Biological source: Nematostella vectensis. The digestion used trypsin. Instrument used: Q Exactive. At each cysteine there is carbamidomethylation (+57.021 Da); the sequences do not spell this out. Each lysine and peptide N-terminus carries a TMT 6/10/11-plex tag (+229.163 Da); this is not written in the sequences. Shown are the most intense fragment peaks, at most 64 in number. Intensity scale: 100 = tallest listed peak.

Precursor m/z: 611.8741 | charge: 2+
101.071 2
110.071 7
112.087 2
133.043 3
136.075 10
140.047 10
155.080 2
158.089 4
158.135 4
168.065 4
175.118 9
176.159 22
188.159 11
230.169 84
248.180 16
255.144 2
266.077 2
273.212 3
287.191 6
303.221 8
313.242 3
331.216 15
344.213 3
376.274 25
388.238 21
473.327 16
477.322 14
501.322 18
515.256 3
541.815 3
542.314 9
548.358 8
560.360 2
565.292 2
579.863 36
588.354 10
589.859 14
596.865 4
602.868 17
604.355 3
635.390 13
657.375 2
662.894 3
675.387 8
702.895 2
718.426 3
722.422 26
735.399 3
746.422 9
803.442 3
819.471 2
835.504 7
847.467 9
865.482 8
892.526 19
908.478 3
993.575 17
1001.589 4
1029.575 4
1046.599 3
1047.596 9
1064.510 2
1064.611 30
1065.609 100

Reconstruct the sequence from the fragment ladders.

Neutral mass 1221.734 Da (precursor m/z 611.8741, 2+).

y ions read from the C-terminal end; the starting point is water plus a proton (19.018):
y1 376.274: +357.256 = K(+229.16)
y2 477.322: +101.048 = T
y3 548.358: +71.036 = A
y4 635.390: +87.032 = S
y5 722.422: +87.032 = S
y6 835.504: +113.082 = L/I
y7 892.526: +57.022 = G
Spacing between the final y ion and MH+: 330.21 = T with the terminal +229.16

The b series goes from the N-terminus, and its starting value is a proton (1.007):
b1 331.216: +330.209 = T with the terminal +229.16
b2 388.238: +57.022 = G
b3 501.322: +113.084 = L/I
b4 588.354: +87.032 = S
b5 675.387: +87.033 = S
b6 746.422: +71.035 = A
b7 847.467: +101.045 = T
MH+ minus water minus the last b ion: 357.26 = K(+229.16)

The assignment is TGISSATK, and calculation gives its mass as 1221.733 Da. The mass differences alone cannot distinguish L from I.

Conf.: high, 99%
Assignments:
230.17: intact tag
722.42: y5
376.27: y1
388.24: b2
892.53: y7
501.32: b3
602.87: prec-H2O²⁺
473.33: a3
331.22: b1
477.32: y2
635.39: y4
588.35: b4
847.47: b7
746.42: b6
303.22: a1
675.39: b5
548.36: y3
835.50: y6
718.43: a6
560.36: a4
657.38: b5-H2O
819.47: a7